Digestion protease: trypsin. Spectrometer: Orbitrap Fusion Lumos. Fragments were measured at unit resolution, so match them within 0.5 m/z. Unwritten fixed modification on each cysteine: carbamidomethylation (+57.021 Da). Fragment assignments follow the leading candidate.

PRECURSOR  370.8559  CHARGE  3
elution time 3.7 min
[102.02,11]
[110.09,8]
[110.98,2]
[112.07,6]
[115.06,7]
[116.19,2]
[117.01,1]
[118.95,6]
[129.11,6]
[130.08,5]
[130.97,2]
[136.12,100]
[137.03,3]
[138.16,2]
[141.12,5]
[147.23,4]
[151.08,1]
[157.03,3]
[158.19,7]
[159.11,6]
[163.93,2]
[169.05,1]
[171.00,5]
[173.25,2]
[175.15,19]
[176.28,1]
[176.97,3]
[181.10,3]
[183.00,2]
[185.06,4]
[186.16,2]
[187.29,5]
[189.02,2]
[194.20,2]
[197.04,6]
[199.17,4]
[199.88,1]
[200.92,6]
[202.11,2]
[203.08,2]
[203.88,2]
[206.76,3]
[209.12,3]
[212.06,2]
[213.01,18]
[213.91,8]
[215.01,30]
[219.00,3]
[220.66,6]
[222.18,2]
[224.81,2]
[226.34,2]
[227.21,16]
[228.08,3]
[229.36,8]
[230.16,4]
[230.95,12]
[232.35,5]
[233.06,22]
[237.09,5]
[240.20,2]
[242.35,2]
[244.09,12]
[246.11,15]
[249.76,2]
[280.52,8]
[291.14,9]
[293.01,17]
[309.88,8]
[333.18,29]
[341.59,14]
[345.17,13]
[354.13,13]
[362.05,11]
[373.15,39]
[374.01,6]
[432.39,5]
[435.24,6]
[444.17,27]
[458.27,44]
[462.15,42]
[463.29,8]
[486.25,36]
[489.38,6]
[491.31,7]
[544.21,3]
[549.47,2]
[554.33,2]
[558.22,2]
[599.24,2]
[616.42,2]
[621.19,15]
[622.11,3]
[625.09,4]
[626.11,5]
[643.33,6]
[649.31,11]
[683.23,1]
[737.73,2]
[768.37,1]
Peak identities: 136.12 -> imm Y | 175.15 -> y1 | 244.09 -> b2 | 246.11 -> y2 | 333.18 -> y3 | 345.17 -> a3 | 373.15 -> b3 | 374.01 -> b3+i | 444.17 -> y4-H2O | 462.15 -> y4 | 463.29 -> y4+i | 486.25 -> b4 | 649.31 -> b5
Rank 1: SRELYESAR
ID confidence: almost certain
Formula: C46H75N15O17
Calculated monoisotopic mass: 1109.5465 Da
Precursor error: -0.6 ppm
Explained intensity: 41%
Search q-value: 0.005
Measured neutral mass: 1109.546 Da